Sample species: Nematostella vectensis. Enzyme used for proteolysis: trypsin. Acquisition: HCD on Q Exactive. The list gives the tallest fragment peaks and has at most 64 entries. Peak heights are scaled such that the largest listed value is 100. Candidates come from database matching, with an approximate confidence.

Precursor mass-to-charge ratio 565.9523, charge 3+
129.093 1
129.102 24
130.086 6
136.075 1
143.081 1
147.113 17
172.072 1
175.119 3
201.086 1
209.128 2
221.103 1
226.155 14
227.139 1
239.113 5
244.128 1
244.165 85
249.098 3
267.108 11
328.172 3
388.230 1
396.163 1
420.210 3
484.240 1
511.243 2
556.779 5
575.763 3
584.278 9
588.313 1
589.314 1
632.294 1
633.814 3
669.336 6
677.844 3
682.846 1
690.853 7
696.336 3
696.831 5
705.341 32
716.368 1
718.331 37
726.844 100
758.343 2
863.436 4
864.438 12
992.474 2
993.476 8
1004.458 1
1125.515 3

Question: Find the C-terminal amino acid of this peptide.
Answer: Lysine, symbol K.

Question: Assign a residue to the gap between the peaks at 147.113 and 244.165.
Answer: The step is 97.052; proline (P) has residue mass 97.053 and matches it.

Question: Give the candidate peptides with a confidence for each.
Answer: (+43.01)-QRPREEQAEVADPK
Estimated confidence: very likely, 85%
Runners-up: something else (long shot, 15%)

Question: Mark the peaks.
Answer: 129.102 = y1-H2O | 130.086 = y1-NH3 | 147.113 = y1 | 172.072 = b1 | 201.086 = internal-AE | 226.155 = y2-H2O | 227.139 = y2-NH3 | 244.165 = y2 | 328.172 = b2 | 420.210 = b6++ | 484.240 = b7++ | 511.243 = b8-NH3++ | 575.763 = b9-NH3++ | 584.278 = b9++ | 633.814 = b10++ | 669.336 = b11++ | 718.331 = b12-NH3++ | 726.844 = b12++